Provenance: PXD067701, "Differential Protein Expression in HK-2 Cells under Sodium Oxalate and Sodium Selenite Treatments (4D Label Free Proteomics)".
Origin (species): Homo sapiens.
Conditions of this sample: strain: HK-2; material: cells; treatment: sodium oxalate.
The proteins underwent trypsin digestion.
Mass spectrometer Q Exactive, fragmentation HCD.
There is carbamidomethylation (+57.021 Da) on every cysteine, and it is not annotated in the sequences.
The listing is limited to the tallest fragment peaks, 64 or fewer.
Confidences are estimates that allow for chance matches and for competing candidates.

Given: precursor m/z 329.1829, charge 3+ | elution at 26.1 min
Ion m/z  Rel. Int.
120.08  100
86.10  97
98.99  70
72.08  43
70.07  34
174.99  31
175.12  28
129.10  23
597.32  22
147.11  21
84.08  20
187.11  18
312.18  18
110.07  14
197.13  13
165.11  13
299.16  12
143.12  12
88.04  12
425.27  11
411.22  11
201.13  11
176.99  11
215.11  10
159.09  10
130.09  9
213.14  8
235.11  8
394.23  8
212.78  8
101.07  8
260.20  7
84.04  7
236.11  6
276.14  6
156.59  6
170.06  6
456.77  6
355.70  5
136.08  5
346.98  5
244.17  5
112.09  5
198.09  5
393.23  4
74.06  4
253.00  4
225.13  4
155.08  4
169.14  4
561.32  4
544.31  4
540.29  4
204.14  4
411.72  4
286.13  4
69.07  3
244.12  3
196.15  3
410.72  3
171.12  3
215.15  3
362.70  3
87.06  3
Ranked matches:
1. FQLGDLHR | 99%
Modified residues: none; Monoisotopic mass: 984.5141 Da; Precursor mass error: +12.9 ppm; Cleavages seen: 6 of 7; Protein's organism: Homo sapiens; Order taken from the database: F1-Q2
Assignments: 84.04 Imm-Q-NH3, 86.10 Imm-L/I, 88.04 Imm-D, 101.07 Imm-Q, 110.07 Imm-H, 112.09 Imm-R-NH3, 120.08 Imm-F, 156.59 y2(2+), 175.12 y1, 213.14 y3(2+), 276.14 b2, 299.16 y5(2+), 312.18 y2, 355.70 y6(2+), 410.72 y7-H2O(2+), 411.22 y7-NH3(2+), 425.27 y3, 540.29 y4, 597.32 y5